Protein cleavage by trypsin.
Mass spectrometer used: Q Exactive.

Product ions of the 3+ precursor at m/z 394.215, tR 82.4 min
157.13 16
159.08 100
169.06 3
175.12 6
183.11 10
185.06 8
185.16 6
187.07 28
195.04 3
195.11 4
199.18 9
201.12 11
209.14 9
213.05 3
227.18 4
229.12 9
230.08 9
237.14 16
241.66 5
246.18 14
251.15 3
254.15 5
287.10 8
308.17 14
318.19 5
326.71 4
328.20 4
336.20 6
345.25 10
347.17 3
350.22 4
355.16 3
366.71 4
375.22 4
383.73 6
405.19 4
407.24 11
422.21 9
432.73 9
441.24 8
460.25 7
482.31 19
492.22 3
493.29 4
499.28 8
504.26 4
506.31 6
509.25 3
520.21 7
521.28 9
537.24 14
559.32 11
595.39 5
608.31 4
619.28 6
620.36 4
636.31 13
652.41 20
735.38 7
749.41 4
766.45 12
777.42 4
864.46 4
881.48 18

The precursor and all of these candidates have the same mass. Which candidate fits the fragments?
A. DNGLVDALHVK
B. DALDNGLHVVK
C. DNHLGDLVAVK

Choice B, DALDNGLHVVK. Compare the matched b and y ions: 3 for A, 12 for B and 3 for C.

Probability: 0.99
Identified fragments:
m/z 246.18: y2
m/z 345.25: y3
m/z 482.31: y4
m/z 241.66: y4^2
m/z 595.39: y5
m/z 652.41: y6
m/z 326.71: y6^2
m/z 766.45: y7
m/z 383.73: y7^2
m/z 881.48: y8
m/z 441.24: y8^2
m/z 187.07: b2
m/z 375.22: y7-17^2
m/z 864.46: y8-17
m/z 432.73: y8-17^2
m/z 169.06: b2-18
m/z 159.08: a2
m/z 201.12: LD-28 internal
m/z 209.14: HV-28 internal
m/z 229.12: LD internal
m/z 230.08: DN internal
m/z 237.14: HV internal
m/z 251.15: LH internal
m/z 287.10: DNG internal
m/z 308.17: GLH internal
m/z 336.20: HVV internal
m/z 350.22: LHV internal
m/z 407.24: GLHV internal
m/z 422.21: NGLH internal